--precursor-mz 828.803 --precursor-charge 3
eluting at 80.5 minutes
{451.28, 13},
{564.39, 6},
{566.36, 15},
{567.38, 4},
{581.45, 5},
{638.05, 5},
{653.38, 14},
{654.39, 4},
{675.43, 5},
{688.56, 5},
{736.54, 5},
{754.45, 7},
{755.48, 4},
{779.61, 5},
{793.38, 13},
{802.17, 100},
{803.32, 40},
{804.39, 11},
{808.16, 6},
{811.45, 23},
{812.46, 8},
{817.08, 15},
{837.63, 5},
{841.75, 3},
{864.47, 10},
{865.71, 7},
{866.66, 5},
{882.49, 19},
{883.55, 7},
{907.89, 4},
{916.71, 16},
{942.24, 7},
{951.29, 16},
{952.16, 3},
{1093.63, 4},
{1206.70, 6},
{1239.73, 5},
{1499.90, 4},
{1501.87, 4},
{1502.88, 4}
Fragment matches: 451.28: y1, 566.36: y2, 567.38: y2 iso1, 581.45: b9^2, 638.05: b10^2, 653.38: y3, 654.39: y3 iso1, 675.43: b4, 688.56: b11^2, 754.45: y4, 802.17: b13^2, 811.45: y5, 812.46: y5 iso1, 837.63: b14^2, 841.75: y14^2, 864.47: y6-H2O, 882.49: y6, 916.71: b16^2, 951.29: b17-H2O^2
Likeliest peptide: [TMTpro]-VASIQPGGFLTNIAGTSDK[TMTpro] - 99%
Calculated mass: 2483.3881 Da; Bond coverage: 11 of 18; Observed mass: 2483.387 Da

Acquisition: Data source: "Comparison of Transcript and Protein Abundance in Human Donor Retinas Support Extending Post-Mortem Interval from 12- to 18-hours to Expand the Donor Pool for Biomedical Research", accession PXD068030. The sample was sourced from Homo sapiens. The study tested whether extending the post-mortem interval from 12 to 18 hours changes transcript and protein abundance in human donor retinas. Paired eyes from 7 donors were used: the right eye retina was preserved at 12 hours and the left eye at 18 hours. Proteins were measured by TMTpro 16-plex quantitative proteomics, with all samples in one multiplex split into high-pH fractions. Experimental condition: material: retina (macular punch inferior to fovea); mixed in multiplex: post-mortem interval 12 h and 18 h, 7 donors; fraction: high pH fraction 33% acetonitrile. Enzyme: trypsin. Instrument used: Orbitrap Eclipse. Fragmentation used: CID. Low-resolution MS/MS; allow 0.5 m/z on fragment masses.